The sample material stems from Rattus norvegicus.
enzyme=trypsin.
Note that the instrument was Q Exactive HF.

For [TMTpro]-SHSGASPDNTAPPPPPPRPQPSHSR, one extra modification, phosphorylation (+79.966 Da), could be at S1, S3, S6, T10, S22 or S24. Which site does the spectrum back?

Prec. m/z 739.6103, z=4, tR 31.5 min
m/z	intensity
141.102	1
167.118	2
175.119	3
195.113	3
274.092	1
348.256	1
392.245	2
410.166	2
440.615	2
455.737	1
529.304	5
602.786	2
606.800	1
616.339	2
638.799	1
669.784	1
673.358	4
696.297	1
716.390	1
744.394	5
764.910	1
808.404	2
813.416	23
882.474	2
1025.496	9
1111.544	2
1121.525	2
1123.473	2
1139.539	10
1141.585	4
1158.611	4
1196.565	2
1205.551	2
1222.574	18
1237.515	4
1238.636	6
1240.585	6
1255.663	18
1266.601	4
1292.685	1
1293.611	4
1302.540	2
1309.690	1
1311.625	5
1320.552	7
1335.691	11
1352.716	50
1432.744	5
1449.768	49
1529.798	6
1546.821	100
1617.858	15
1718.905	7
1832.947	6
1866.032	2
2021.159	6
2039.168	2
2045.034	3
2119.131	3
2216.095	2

The position is S6, as in [TMTpro]-SHSGAS[Phospho]PDNTAPPPPPPRPQPSHSR. S6 fits b3 at 616.339, b4 at 673.358 and b5 at 744.394; the alternative, S3, fails to. ion(s): b9 at 1237.515, y16 at 1718.905 and y17 at 1832.947 | fits: S6 | does not fit: T10. The modification must be on S6, not on S1, to fit b2 at 529.304, b4 at 673.358 and b5 at 744.394.

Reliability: confident
Peak assignments:
167.118  internal-PP-28
175.119  y1
195.113  internal-PP
392.245  b1
455.737  b7-98(2+)
529.304  b2
616.339  b3
669.784  b10(2+)
673.358  b4
696.297  b11-18(2+)
744.394  b5
764.910  y14-18(2+)
808.404  y7
813.416  b6-98
1025.496  b8-98
1123.473  b8
1139.539  b9-98
1141.585  y10-17
1158.611  y10
1205.551  y23-17(2+)
1237.515  b9
1238.636  y11-17
1240.585  b10-98
1255.663  y11
1311.625  b11-98
1320.552  b10-18
1335.691  y12-17
1352.716  y12
1432.744  y13-17
1449.768  y13
1529.798  y14-17
1546.821  y14
1617.858  y15
1718.905  y16
1832.947  y17
2045.034  y19